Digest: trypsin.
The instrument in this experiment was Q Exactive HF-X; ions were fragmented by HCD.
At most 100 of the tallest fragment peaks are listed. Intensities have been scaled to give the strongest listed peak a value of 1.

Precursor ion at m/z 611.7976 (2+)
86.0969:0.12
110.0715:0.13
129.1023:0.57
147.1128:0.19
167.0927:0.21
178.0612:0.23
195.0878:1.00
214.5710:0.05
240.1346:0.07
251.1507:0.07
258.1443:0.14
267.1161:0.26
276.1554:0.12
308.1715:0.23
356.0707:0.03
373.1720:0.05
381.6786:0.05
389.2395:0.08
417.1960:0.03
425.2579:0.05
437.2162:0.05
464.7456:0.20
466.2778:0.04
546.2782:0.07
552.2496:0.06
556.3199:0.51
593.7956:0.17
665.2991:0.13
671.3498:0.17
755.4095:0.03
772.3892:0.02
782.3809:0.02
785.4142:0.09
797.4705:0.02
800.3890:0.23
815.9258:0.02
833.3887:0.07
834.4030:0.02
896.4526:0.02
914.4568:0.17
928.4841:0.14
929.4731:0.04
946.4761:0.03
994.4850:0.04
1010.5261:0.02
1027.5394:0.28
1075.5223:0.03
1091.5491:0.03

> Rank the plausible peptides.
MYKEDPVQGR - 0.99

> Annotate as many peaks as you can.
{"556.32": "y5+", "671.35": "y6+", "800.39": "y7+", "928.48": "y8+", "464.75": "y8++", "1091.55": "y9+", "546.28": "y9++", "552.25": "b4+", "782.38": "y7-H2O+", "267.12": "a2+", "373.17": "int KED"}